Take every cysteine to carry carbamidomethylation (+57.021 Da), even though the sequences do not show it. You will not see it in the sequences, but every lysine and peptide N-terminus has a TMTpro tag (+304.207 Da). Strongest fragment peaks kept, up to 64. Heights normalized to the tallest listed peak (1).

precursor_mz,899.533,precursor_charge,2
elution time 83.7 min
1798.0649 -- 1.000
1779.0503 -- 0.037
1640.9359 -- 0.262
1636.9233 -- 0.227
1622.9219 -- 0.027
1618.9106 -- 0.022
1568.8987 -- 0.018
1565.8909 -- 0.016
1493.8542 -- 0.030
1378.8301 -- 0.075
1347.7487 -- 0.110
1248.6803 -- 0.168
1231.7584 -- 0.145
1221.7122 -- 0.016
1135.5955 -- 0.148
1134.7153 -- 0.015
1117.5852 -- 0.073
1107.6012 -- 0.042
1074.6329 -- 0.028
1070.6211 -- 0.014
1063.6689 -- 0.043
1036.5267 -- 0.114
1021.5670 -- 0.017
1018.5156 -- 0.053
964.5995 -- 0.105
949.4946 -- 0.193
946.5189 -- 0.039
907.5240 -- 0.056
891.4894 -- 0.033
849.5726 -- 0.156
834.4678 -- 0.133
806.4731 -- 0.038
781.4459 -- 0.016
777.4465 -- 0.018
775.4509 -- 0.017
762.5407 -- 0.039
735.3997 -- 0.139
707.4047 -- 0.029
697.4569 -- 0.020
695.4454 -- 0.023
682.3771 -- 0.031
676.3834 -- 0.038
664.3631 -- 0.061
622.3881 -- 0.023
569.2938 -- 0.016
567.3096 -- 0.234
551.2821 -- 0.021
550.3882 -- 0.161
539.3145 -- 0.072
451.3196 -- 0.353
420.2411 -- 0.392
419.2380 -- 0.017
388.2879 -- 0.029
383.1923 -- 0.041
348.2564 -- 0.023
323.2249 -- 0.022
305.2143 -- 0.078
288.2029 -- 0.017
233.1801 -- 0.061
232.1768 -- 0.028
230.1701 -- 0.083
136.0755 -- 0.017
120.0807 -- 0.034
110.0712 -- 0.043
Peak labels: y1 +K (451.32), y2 +V (550.39), y4 +VL (762.54), y5 +S (849.57), y6 +D (964.60), y7 +V (1063.67), y8 +A (1134.72), y9 +P (1231.76), y10 +F (1378.83), b1 +D (420.24), b2 +F (567.31), b3 +P (664.36), b4 +A (735.40), b5 +V (834.47), b6 +D (949.49), b7 +S (1036.53), b8 +V (1135.60), b9 +L (1248.68), b10 +V (1347.75), b7-H2O (1018.52), b8-H2O (1117.59), a2 (539.31), a4 (707.40), a5 (806.47), a8 (1107.60), p (1798.06), internal PAVD (383.19), internal PAVDSV (569.29), imm(F) (120.08), whole tag (305.21)
Assignment: DFPAVDSVLVK
Conf.: 99%
Molecular formula: C71[13C]14H138N14[15N]4O23
Calculated monoisotopic mass: 1797.0533 Da
Neutral mass: 1797.051 Da
Stretches of unproven order: none

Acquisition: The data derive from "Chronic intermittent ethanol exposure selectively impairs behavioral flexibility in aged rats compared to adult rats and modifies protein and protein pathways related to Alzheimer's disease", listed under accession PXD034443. The sample was taken from Rattus norvegicus. Recorded for this sample: material: hippocampus; time: aged (70 weeks old at start); tmt mix: ethanol gavage and water gavage rats; fraction: 17. Digestion: trypsin. Spectra were acquired on Q Exactive HF.